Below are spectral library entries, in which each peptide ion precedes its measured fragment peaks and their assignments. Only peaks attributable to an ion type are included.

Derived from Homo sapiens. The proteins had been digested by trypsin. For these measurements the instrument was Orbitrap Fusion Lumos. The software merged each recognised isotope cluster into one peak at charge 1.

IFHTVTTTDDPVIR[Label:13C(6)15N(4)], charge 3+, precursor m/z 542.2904
110.071	7	immonium H
120.081	40	immonium F
173.128	6	internal-TV-28
185.128	9	y1
201.123	8	internal-TV
217.082	6	internal-TD
247.670	23	y4^2
298.211	11	y2
397.280	10	y3
494.333	100	y4
598.336	5	b5
609.360	26	y5
681.374	10	b6-18
724.386	40	y6
782.426	12	b7-18
825.434	24	y7
Est. probability: 99%

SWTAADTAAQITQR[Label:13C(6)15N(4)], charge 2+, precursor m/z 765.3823
185.127	10	y1
246.124	27	a2
258.109	9	internal-AAD
274.119	45	b2
357.156	18	b3-18
359.155	11	internal-TAAD
375.167	16	b3
414.234	22	y3
428.193	23	b4-18
499.231	10	b5-18
527.318	19	y4
655.377	23	y5
726.415	56	y6
797.451	43	y7
898.499	52	y8
1013.526	100	y9
1066.547	10	y10-18
1084.560	100	y10
1155.601	82	y11
1238.637	18	y12-18
1256.649	87	y12
Est. probability: 99%